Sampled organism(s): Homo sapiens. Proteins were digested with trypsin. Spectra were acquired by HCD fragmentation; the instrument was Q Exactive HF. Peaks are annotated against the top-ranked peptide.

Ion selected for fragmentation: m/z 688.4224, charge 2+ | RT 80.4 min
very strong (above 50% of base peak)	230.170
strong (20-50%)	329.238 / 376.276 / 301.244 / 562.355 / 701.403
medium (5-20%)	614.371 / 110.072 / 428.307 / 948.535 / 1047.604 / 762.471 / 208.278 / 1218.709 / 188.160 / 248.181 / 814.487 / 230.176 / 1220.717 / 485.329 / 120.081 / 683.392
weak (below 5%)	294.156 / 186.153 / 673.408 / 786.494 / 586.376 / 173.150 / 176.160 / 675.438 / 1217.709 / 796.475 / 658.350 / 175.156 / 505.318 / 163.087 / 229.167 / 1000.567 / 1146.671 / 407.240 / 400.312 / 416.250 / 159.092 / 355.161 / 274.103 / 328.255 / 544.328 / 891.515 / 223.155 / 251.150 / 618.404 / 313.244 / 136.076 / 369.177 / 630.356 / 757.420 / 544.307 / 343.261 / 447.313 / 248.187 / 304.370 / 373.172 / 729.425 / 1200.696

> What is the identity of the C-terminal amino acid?
That is lysine (K).

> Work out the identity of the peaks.
| m/z | ion |
|---|---|
| 376.276 | y1 +K[TMT6plex] |
| 562.355 | y2 +W |
| 675.438 | y3 +I |
| 762.471 | y4 +S |
| 891.515 | y5 +E |
| 948.535 | y6 +G |
| 1047.604 | y7 +V |
| 329.238 | b1 +[TMT6plex]-V |
| 428.307 | b2 +V |
| 485.329 | b3 +G |
| 614.371 | b4 +E |
| 701.403 | b5 +S |
| 814.487 | b6 +I |
| 1000.567 | b7 +W |
| 683.392 | b5-H2O |
| 796.475 | b6-H2O |
| 301.244 | a1 |
| 400.312 | a2 |
| 586.376 | a4 |
| 673.408 | a5 |
| 786.494 | a6 |
| 274.103 | int. GES |
| 373.172 | int. VGES |
| 159.092 | immonium W |
| 230.170 | tag ion |

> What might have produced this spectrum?
[TMT6plex]-VVGESIWK[TMT6plex]
Certainty: 99%

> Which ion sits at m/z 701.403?
That peak, m/z 701.403, is b5: the first 5 residues (VVGES), charge 1+.

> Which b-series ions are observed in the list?
b1, b2, b3, b4, b5, b6 and b7.